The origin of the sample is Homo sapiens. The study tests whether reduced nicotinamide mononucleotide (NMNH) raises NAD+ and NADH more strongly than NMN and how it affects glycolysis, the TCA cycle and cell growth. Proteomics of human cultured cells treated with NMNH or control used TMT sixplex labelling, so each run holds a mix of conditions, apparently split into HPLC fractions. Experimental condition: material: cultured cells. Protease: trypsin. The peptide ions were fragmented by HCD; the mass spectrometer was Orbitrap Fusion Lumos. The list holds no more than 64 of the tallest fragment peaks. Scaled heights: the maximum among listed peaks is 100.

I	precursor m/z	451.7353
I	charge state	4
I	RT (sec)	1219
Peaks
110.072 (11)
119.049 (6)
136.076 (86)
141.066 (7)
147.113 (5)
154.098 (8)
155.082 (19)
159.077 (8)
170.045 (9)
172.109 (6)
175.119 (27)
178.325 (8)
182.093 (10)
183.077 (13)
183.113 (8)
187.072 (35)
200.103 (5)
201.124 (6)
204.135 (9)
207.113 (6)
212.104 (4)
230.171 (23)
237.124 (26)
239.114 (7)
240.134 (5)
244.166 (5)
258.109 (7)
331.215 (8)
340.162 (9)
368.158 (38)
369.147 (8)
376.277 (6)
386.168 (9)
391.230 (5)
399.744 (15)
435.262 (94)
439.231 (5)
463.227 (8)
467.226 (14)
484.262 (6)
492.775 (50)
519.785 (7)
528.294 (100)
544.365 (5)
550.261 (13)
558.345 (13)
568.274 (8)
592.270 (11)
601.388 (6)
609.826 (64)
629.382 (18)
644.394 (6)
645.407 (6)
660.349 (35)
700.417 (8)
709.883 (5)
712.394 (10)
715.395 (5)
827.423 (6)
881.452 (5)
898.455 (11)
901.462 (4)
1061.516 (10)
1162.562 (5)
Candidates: {"QAGEVTYADAHK[TMT6plex]ER": "99%"}
Formula: C74[13C]4H123N22[15N]O26; Error: +0.4 ppm; Matched intensity: 71%; Backbone bonds with an ion: 10 of 13; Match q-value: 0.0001; From protein: Serine/arginine-rich splicing factor 6 (SRSF6, Q13247); Residues: 132-145; Taxon: Homo sapiens; Precursor neutral mass: 1802.912 Da; Order not shown by the fragments: Q1-A2, G3-E4, K12-E13
Ion assignments:
110.072  immonium H
136.076  immonium Y
159.077  GE-CO internal
172.109  a2
175.119  y1
182.093  b2-H2O
183.077  b2-NH3
183.113  VT-H2O internal
187.072  GE internal
200.103  b2
201.124  VT internal
230.171  cleaved tag
239.114  b3-H2O
258.109  AGE internal
331.215  y3²⁺
368.158  b4-H2O
386.168  b4
391.230  y4-NH3²⁺
399.744  y4²⁺
435.262  y5²⁺
467.226  b5-H2O
484.262  y6-NH3²⁺
492.775  y6²⁺
519.785  y7-NH3²⁺
528.294  y7²⁺
568.274  b6-H2O
609.826  y8²⁺
644.394  y3-NH3
660.349  y9²⁺
709.883  y10²⁺